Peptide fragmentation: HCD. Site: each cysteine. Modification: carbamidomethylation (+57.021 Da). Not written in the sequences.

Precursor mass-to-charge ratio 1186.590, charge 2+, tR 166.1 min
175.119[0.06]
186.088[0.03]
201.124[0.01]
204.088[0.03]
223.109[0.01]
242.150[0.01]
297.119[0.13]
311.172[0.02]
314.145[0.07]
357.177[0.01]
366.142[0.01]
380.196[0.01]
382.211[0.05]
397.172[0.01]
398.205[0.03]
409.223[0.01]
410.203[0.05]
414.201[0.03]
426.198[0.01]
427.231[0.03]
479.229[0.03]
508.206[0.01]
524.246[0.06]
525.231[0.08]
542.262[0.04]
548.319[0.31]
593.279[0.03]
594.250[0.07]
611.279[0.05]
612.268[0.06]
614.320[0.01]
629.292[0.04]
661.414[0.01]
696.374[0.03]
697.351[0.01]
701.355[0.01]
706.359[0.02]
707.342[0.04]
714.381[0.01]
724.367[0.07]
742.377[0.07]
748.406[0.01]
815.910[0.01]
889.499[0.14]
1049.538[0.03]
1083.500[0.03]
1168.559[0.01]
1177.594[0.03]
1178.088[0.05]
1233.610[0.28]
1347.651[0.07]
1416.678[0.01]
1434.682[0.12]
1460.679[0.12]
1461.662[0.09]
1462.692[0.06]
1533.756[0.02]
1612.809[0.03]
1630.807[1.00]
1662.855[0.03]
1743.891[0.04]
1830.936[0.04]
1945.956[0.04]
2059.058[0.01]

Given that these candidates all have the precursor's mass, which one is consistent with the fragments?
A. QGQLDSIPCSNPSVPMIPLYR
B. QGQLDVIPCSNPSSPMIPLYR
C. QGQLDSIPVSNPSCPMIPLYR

Answer: C (QGQLDSIPVSNPSCPMIPLYR). b and y ion matches: 17 for A, 11 for B and 21 for C.

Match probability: 0.99
Fragment assignments:
y1	175.119
b2	186.088
internal SI	201.124
internal QL	242.150
b3-NH3	297.119
b3	314.145
internal QLD	357.177
internal PVSN	398.205
b4-H2O	409.223
b4-NH3	410.203
internal GQLD	414.201
b4	427.231
b5-H2O	524.246
b5-NH3	525.231
b5	542.262
y4	548.319
b6-H2O	611.279
b6-NH3	612.268
b6	629.292
y5	661.414
a7	714.381
b7-H2O	724.367
b7	742.377
y14 2+	815.910
y7	889.499
y8	1049.538
precursor-H2O 2+	1177.594
precursor-NH3 2+	1178.088
y10	1233.610
y11	1347.651
y12-H2O	1416.678
y12	1434.682
y13	1533.756
y14-H2O	1612.809
y14	1630.807
y15	1743.891
y16	1830.936
y17	1945.956
y18	2059.058